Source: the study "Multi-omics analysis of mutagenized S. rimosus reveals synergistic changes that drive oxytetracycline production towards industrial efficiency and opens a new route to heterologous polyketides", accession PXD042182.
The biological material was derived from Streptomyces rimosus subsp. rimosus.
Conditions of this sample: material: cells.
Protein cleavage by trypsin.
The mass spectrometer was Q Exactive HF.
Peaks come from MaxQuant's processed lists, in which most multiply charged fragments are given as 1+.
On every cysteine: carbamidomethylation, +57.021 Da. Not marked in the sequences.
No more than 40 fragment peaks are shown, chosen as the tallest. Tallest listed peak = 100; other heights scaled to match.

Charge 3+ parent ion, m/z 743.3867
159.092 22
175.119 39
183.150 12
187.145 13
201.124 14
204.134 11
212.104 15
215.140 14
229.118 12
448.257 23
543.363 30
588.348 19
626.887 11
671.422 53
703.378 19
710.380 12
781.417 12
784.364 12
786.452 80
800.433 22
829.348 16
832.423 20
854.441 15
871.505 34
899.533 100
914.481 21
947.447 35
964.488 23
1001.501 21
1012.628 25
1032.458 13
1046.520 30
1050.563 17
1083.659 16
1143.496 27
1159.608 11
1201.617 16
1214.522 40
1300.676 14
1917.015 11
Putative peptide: IGEALDSEIVSLGYAGPMHLR
P(correct): 0.90
Other candidates: nothing close
Chemical formula: C98H158N26O31S
Monoisotopic mass: 2227.1307 Da
Precursor mass error: +3.4 ppm
Backbone bonds with an ion: 6 of 20
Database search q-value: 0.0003
Species: Streptomyces rimosus
Observed mass: 2227.138 Da
Annotation:
m/z 175.119: y1+
m/z 1001.501: y9+
m/z 1201.617: y11+
m/z 1300.676: y12+
m/z 781.417: y7+
m/z 710.380: y6+
Probable second peptide in the scan: VPNPLEFGITIVDEDGKVER (3+, m/z 743.06): y5+ 588.348, y6+ 703.378, y7+ 832.423, b8+ 854.441, y8+ 947.447, y9+ 1046.520